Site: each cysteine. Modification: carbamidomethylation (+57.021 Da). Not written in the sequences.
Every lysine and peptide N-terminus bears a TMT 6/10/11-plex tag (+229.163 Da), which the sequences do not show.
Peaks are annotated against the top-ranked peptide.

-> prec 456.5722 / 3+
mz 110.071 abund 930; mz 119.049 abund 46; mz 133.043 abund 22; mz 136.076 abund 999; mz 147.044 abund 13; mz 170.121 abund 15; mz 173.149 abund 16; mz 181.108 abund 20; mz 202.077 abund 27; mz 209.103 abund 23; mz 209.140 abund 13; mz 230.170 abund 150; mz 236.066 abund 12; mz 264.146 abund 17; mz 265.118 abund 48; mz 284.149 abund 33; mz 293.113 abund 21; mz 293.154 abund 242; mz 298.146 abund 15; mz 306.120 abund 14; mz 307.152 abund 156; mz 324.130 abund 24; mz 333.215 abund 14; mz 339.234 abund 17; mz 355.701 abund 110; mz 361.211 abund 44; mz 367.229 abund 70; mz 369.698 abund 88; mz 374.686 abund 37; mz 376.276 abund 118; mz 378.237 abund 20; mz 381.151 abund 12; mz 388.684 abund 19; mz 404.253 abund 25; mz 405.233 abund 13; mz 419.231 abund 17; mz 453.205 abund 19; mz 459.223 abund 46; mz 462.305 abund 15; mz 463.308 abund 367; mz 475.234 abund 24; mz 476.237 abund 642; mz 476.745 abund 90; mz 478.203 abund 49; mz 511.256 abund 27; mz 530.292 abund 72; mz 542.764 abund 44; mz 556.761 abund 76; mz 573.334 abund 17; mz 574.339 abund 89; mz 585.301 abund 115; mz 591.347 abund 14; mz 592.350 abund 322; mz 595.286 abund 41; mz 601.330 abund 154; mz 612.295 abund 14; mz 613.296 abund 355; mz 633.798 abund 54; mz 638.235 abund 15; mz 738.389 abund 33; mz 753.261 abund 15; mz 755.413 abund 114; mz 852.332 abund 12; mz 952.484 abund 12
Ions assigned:
mz,ion
110.071,immonium H
136.076,immonium Y
230.170,tag ion
265.118,int YE-CO
293.113,int YE
298.146,b3-H2O++
307.152,b3++
333.215,a1+
361.211,b1+
369.698,y4-NH3++
376.276,y1+
388.684,b4++
453.205,b5++
463.308,y2+
476.237,b2+
574.339,y3-H2O+
585.301,a3+
592.350,y3+
595.286,b3-H2O+
613.296,b3+
738.389,y4-NH3+
755.413,y4+
Top candidate: MDHYESK [0.99]
PTMs: only the fixed ones
Chemical formula: C54[13C]8H96N12[15N]2O18S
Share of listed intensity explained: 74%
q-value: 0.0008
Source protein: TonB-dependent siderophore receptor (EU348_10515, A0A411DMP3)

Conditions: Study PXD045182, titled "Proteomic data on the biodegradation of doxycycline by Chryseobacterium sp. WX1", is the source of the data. The sample analysed here came from Chryseobacterium sp. P567. The sample: strain: WX1; material: cells; time: 24 h; medium: doxycycline degradation medium. Cleaved with trypsin. Instrument = Orbitrap Exploris 480; fragmentation = HCD.